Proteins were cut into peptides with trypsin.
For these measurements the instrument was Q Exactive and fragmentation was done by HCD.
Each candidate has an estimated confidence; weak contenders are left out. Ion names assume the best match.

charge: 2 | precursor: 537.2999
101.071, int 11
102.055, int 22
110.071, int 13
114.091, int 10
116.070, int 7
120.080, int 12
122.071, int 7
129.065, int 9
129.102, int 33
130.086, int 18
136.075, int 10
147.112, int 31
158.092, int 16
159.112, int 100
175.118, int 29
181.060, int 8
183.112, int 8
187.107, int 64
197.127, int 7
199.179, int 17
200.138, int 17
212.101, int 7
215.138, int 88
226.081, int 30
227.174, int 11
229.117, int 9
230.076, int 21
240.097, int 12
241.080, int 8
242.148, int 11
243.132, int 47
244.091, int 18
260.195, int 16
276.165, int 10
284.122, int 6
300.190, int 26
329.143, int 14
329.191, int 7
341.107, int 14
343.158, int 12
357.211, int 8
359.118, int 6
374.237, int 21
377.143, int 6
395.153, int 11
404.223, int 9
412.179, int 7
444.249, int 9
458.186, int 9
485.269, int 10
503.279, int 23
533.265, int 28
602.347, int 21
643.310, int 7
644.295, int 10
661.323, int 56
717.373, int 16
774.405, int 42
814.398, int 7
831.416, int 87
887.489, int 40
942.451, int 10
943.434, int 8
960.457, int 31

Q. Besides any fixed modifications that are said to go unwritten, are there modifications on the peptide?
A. None.

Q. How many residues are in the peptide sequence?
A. 9 residues in total.

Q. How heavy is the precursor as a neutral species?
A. 1072.585 Da, where the mass equals 2 times (m/z − 1.00728).

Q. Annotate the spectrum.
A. immonium Q at 101.071, immonium E at 102.055, y1-NH3 at 158.092, a2 at 159.112, y1 at 175.118, b2 at 187.107, y2 at 276.165, b3 at 300.190, y3 at 404.223, y7^2+ at 444.249, y8-NH3^2+ at 485.269, y4 at 533.265, y5-H2O at 643.310, y5-NH3 at 644.295, y5 at 661.323, y6 at 774.405, y7 at 887.489

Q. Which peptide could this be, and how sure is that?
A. SVLLQEQTR
Match probability: 0.99
Next best: n/a
Looks chimeric with: IENDVENLK [z=2] - y1 at 147.112, b2 at 243.132, y2 at 260.195, y3 at 374.237, y4 at 503.279, y5 at 602.347, y6 at 717.373, y7 at 831.416, y8 at 960.457